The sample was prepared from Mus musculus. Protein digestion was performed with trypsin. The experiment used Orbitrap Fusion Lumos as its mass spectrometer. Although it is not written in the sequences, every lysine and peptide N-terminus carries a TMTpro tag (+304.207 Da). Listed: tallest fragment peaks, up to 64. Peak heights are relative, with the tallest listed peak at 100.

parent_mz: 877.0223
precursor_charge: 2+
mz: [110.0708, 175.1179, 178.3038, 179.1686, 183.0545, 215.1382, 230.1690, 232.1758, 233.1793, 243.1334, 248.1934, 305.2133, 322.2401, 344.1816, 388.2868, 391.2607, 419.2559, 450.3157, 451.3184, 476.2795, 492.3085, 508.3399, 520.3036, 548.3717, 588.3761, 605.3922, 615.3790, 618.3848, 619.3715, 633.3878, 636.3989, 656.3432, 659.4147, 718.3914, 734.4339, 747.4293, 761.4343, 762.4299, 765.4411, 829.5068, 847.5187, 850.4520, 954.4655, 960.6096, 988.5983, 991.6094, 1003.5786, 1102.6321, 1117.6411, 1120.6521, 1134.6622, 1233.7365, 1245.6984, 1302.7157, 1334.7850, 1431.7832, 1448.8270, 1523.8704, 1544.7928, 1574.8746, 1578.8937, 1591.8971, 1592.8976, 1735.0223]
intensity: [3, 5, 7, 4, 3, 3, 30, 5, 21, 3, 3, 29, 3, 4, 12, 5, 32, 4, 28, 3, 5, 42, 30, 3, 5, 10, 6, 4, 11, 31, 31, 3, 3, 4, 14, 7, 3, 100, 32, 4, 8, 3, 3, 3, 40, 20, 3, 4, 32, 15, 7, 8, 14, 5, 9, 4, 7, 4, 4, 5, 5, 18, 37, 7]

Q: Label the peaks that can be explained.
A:
215.14,TL internal
243.13,LE internal
305.21,tag ion
344.18,TLE internal
391.26,a1
419.26,b1
451.32,y1
492.31,a2
508.34,y2
520.30,b2
605.39,a3
615.38,b3-18
618.38,y3-18
619.37,y3-17
633.39,b3
636.40,y3
734.43,a4
747.43,y4-18
762.43,b4
765.44,y4
960.61,a6
988.60,b6
991.61,y6
1102.63,y7-18
1117.64,b7
1120.65,y7
1233.74,y8
1245.70,b8
1302.72,b9
1334.79,y9

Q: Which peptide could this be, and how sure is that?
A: NTLEILEQGK - secure, 99%